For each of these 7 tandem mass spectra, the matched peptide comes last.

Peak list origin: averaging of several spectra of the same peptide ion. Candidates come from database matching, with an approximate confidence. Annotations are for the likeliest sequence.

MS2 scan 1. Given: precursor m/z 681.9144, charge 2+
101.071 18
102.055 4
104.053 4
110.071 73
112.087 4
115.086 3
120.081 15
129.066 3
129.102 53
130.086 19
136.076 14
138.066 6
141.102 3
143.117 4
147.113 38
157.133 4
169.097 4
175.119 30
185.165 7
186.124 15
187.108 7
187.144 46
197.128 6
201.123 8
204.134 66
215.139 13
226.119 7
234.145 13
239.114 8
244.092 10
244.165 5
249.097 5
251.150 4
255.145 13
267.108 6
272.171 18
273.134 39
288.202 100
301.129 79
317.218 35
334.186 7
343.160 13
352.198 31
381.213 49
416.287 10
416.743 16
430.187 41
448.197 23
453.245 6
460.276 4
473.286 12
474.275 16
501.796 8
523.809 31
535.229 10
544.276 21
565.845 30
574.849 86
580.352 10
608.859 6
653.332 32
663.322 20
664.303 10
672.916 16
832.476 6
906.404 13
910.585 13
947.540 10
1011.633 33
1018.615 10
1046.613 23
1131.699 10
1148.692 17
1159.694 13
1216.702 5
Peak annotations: 147.113 = y1 | 204.134 = y2 | 317.218 = y3 | 416.287 = y4 | 910.585 = y9 | 1011.633 = y10 | 1148.692 = y11 | 574.849 = y11²⁺ | 215.139 = b2 | 352.198 = b3 | 453.245 = b4 | 947.540 = b9 | 474.275 = b9²⁺ | 1046.613 = b10 | 523.809 = b10²⁺ | 1159.694 = b11 | 580.352 = b11²⁺ | 608.859 = b12²⁺ | 129.102 = y1-H2O | 130.086 = y1-NH3 | 186.124 = y2-H2O | 187.108 = y2-NH3 | 565.845 = y11-H2O²⁺ | 197.128 = b2-H2O | 334.186 = b3-H2O | 187.144 = a2 | 1018.615 = a10 | 1131.699 = a11 | 672.916 = precursor-H2O²⁺ | 239.114 = HT internal | 251.150 = IH internal | 110.071 = Imm-H | 112.087 = Imm-R-NH3
Proposed sequence: TIHTARPGIVIGK [high]
Cleavages seen: 7 of 12 | Source protein: Small ribosomal subunit protein uS3 (rpsC, P0A7V3)

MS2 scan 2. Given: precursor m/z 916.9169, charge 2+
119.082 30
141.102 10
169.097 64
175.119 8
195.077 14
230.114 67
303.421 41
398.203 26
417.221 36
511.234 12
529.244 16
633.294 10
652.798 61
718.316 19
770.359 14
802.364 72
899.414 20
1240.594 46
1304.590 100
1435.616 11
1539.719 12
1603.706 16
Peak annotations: 175.119 = y1 | 417.221 = y4 | 633.294 = y6 | 1304.590 = y12 | 652.798 = y12²⁺ | 718.316 = y13²⁺ | 1603.706 = y15 | 802.364 = y15²⁺ | 230.114 = b2 | 398.203 = b4 | 529.244 = b5 | 1240.594 = y12-CH4SO | 1539.719 = y15-CH4SO | 770.359 = y15-CH4SO²⁺ | 511.234 = b5-H2O | 141.102 = PA-CO internal | 169.097 = PA internal
Proposed sequence: TQPAMPANM[Oxidation]ELTDGGQR [fairly high]
Cleavages seen: 6 of 16 | Source protein: Outer-membrane lipoprotein LolB (lolB, P61320)

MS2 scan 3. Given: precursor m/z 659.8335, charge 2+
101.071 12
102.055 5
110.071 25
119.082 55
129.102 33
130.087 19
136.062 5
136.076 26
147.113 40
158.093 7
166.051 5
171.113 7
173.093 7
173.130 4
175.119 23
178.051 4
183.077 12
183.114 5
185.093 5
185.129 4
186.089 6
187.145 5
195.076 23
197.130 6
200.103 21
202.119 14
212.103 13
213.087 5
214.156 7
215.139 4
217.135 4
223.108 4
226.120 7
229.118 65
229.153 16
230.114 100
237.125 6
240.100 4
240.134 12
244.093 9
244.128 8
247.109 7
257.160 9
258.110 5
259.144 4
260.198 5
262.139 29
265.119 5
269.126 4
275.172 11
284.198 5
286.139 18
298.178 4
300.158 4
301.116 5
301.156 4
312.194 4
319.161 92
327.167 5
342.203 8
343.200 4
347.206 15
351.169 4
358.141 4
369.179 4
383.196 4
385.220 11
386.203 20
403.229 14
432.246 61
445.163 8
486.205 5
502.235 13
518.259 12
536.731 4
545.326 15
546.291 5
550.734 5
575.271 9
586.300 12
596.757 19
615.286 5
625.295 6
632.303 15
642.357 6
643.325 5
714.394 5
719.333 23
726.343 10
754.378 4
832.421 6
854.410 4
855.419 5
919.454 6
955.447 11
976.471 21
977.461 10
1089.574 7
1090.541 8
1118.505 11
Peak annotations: 147.113 = y1 | 275.172 = y2 | 403.229 = y3 | 518.259 = y4 | 575.271 = y5 | 632.303 = y6 | 719.333 = y7 | 832.421 = y8 | 919.454 = y9 | 976.471 = y10 | 1089.574 = y11 | 230.114 = b2 | 343.200 = b3 | 129.102 = y1-H2O | 130.087 = y1-NH3 | 257.160 = y2-H2O | 385.220 = y3-H2O | 386.203 = y3-NH3 | 615.286 = y6-NH3 | 351.169 = y7-H2O²⁺ | 212.103 = b2-H2O | 213.087 = b2-NH3 | 383.196 = b4-NH3 | 202.119 = a2 | 301.116 = GN[Deamidated]Q internal | 358.141 = GGN[Deamidated]Q internal | 101.071 = Imm-Q | 977.461 = y10 isotope
Proposed sequence: TQIGSLSGGN[Deamidated]QQK [high]
Cleavages seen: 11 of 12 | Source protein: Galactose/methyl galactoside import ATP-binding protein MglA (mglA, P0AAG8)

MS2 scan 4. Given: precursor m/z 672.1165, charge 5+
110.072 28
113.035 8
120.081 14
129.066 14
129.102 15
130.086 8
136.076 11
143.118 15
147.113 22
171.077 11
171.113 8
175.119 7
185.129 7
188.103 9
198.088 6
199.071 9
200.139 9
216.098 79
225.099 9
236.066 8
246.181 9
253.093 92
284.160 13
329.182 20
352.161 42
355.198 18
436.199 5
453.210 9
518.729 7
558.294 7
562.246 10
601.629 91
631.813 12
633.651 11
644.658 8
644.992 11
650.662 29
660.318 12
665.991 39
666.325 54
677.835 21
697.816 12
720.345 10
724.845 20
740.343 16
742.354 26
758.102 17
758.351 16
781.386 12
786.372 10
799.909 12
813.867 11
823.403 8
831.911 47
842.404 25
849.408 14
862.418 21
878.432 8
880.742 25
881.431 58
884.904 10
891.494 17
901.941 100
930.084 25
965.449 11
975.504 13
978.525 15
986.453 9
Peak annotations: 175.119 = y1 | 436.199 = y3 | 862.418 = y7 | 975.504 = y8 | 677.835 = y12²⁺ | 742.354 = y13²⁺ | 842.404 = y15²⁺ | 880.742 = y23³⁺ | 986.453 = y26³⁺ | 216.098 = b2 | 329.182 = b3 | 198.088 = b2-H2O | 199.071 = b2-NH3 | 188.103 = a2 | 110.072 = Imm-H | 120.081 = Imm-F | 136.076 = Imm-Y
Proposed sequence: TNLAGLM[Oxidation]DGYFHHEASIEGGQHLNVNVM[Oxidation]NR [fairly high]
Cleavages seen: 11 of 29 | Source protein: Formate acetyltransferase 1 (pflB, P09373)

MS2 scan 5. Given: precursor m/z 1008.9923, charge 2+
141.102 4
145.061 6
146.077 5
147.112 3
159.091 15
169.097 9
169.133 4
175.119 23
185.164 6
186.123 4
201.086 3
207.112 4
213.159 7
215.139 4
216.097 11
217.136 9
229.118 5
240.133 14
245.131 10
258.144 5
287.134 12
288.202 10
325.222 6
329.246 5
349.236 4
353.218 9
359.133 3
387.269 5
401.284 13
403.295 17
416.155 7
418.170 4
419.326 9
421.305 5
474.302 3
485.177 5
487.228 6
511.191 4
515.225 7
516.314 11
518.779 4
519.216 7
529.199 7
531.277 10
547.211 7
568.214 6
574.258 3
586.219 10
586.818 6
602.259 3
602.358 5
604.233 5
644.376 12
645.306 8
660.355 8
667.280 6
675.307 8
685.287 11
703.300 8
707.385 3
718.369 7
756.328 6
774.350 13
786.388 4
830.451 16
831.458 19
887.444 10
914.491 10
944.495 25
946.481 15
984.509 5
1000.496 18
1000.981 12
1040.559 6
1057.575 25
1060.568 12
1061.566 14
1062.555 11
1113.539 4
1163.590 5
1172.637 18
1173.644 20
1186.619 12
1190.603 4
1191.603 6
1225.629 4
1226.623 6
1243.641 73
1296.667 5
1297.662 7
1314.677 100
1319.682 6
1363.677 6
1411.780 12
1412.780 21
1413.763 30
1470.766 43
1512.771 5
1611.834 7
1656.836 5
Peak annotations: 175.119 = y1 | 288.202 = y2 | 401.284 = y3 | 516.314 = y4 | 644.376 = y5 | 830.451 = y6 | 944.495 = y7 | 1057.575 = y8 | 1186.619 = y9 | 1243.641 = y10 | 1314.677 = y11 | 1413.763 = y12 | 707.385 = y12²⁺ | 1470.766 = y13 | 1656.836 = y14 | 547.211 = b5 | 604.233 = b6 | 703.300 = b7 | 774.350 = b8 | 1040.559 = y8-NH3 | 1225.629 = y10-H2O | 1226.623 = y10-NH3 | 1296.667 = y11-H2O | 1297.662 = y11-NH3 | 529.199 = b5-H2O | 586.219 = b6-H2O | 685.287 = b7-H2O | 756.328 = b8-H2O | 519.216 = a5 | 675.307 = a7 | 229.118 = DL internal | 359.133 = N[Deamidated]GW internal | 416.155 = N[Deamidated]GWG internal | 159.091 = Imm-W
Proposed sequence: TSN[Deamidated]GWGVAGELNWQDLLR [high]
Cleavages seen: 14 of 17 | Source protein: Glycerophosphodiester phosphodiesterase, cytoplasmic (ugpQ, P10908)

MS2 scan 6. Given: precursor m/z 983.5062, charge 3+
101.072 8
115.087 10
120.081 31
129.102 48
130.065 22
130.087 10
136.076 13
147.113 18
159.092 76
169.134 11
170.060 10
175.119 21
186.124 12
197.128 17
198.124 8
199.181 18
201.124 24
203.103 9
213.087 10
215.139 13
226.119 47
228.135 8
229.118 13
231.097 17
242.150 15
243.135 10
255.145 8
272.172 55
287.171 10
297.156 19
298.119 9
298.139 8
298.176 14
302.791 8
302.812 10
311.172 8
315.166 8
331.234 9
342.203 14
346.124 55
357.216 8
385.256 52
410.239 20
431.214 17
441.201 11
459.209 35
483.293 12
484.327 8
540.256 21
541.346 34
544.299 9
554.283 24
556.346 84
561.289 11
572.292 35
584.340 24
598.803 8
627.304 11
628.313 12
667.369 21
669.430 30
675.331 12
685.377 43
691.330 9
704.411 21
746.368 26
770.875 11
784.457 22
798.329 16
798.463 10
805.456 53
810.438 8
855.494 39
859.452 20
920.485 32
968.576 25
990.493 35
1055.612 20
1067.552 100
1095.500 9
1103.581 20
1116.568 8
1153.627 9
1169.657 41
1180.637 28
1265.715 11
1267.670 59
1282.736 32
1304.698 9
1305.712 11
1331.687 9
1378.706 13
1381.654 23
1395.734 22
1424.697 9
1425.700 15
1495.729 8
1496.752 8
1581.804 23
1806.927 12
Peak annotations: 175.119 = y1 | 272.172 = y2 | 385.256 = y3 | 484.327 = y4 | 541.346 = y5 | 704.411 = y6 | 805.456 = y7 | 920.485 = y8 | 1067.552 = y9 | 1180.637 = y10 | 1267.670 = y11 | 1395.734 = y12 | 1581.804 = y13 | 1806.927 = y15 | 231.097 = b2 | 346.124 = b3 | 459.209 = b4 | 572.292 = b5 | 685.377 = b6 | 798.463 = b7 | 255.145 = y2-NH3 | 1378.706 = y12-NH3 | 213.087 = b2-H2O | 441.201 = b4-H2O | 554.283 = b5-H2O | 667.369 = b6-H2O | 203.103 = a2 | 431.214 = a4 | 544.299 = a5 | 198.124 = PQ-CO internal | 201.124 = SI internal | 226.119 = PQ internal | 229.118 = DI internal | 242.150 = LQ internal | 342.203 = DIL internal | 540.256 = PQWQ internal | 101.072 = Imm-Q | 120.081 = Imm-F | 136.076 = Imm-Y | 159.092 = Imm-W
Proposed sequence: TEDILLLQTN[Deamidated]PQWQSIFDTYGVLPR [high]
Cleavages seen: 20 of 24 | Source protein: Phosphatidylglycerol--prolipoprotein diacylglyceryl transferase (lgt, P60955)

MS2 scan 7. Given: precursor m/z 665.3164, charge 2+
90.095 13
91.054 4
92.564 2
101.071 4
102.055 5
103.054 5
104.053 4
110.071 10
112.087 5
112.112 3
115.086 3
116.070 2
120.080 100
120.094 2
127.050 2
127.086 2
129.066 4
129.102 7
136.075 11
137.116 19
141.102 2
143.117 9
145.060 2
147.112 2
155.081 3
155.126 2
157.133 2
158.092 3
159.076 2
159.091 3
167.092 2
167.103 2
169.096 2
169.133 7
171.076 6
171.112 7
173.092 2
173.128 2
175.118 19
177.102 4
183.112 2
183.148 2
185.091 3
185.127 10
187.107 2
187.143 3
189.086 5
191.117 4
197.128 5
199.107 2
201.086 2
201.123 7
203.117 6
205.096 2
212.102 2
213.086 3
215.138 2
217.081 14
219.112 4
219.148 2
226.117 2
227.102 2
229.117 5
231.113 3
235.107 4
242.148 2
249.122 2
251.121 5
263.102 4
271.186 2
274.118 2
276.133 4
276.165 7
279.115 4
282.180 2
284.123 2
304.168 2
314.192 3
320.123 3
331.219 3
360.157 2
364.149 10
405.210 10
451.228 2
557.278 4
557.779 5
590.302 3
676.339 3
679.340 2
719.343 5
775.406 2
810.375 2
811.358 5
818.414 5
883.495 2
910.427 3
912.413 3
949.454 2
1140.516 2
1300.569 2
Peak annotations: 175.118 = y1 | 331.219 = y2 | 557.278 = y8²⁺ | 217.081 = b2 | 364.149 = b3 | 158.092 = y1-NH3 | 314.192 = y2-NH3 | 590.302 = y4-NH3 | 719.343 = y5-NH3 | 818.414 = y6-NH3 | 949.454 = y7-NH3 | 189.086 = a2 | 360.157 = MVE internal | 102.055 = Imm-E | 104.053 = Imm-M | 112.087 = Imm-R-NH3 | 120.080 = Imm-F | 557.779 = y8²⁺ isotope
Proposed sequence: TDFMVEFERR [fairly high]
Cleavages seen: 4 of 9 | Source protein: Phosphoserine aminotransferase (serC, P23721)

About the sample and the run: Organism(s): Escherichia coli. Fragmentation by HCD.